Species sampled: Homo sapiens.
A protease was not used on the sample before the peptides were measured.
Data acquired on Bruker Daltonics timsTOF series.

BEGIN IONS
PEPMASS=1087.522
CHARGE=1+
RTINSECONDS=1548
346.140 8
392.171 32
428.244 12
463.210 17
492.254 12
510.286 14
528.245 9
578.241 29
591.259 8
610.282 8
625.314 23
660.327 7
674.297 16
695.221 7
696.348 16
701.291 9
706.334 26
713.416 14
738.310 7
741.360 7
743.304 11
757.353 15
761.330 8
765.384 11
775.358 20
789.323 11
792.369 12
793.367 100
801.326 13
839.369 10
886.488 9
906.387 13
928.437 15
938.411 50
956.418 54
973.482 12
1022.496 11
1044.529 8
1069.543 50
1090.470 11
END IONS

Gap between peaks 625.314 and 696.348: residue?
The gap equals 71.034 and corresponds to alanine (A), which has a residue mass of 71.037.

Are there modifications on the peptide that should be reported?
None.

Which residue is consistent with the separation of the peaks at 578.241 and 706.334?
Here the gap is 128.093, a match for lysine (K) with its residue mass of 128.095.

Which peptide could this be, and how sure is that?
#1 DYLADKSYI (high, 99%)

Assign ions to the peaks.
b7 793.367
b8 956.418
b8-H2O 938.411
b3 392.171
b5 578.241
b6 706.334
y5 625.314
b7-H2O 775.358
b4 463.210
y6 696.348
a8 928.437
y4 510.286
int LADK 428.244

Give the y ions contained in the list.
y4, y5 and y6.

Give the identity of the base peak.
The identity of the m/z 793.367 peak is b7: the first 7 residues (DYLADKS), charge 1+.